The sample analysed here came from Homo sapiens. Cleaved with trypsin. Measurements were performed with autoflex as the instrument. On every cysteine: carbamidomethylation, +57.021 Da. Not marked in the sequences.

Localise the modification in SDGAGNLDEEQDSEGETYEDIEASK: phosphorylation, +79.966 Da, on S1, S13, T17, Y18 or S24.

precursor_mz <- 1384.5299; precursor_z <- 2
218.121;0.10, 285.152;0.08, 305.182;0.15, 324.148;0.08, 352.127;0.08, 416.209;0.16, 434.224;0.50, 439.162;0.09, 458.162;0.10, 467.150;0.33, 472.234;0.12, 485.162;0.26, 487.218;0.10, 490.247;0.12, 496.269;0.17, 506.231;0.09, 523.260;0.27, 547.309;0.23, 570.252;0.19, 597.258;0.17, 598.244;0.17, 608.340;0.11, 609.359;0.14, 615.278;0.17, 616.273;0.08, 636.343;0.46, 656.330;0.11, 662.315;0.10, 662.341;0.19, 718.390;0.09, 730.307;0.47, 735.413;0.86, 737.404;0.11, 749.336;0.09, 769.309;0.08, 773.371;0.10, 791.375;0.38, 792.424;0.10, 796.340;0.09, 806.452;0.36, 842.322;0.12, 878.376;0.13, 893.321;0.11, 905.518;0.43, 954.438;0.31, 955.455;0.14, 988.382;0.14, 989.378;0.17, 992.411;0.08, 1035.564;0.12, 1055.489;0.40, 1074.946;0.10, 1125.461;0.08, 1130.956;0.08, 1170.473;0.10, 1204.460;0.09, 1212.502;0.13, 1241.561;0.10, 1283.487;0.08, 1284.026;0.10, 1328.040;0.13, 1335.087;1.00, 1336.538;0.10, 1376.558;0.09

S13 bears the modification, and the peptide is SDGAGNLDEEQDS(ph)EGETYEDIEASK. The signal assigned to y9 at 1055.489 and y11 at 1241.561 is compatible with S13 and not with T17. Supporting ion data: y8 at 954.438, y9 at 1055.489 and y11 at 1241.561. Fit: S13, not Y18. It is S13, and not S24, that fits y4 at 434.224, y7 at 791.375 and y9 at 1055.489.

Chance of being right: 0.99
Interpreted peaks:
305.182	y3
416.209	y4-H2O
434.224	y4
485.162	b6-NH3
547.309	y5
597.258	b7-H2O
598.244	b7-NH3
615.278	b7
662.341	y6
730.307	b8
769.309	y13++
773.371	y7-H2O
791.375	y7
842.322	b9-NH3
954.438	y8
988.382	b10
989.378	b10 M+1
1055.489	y9
1170.473	y21-H3PO4++
1241.561	y11
1283.487	y23++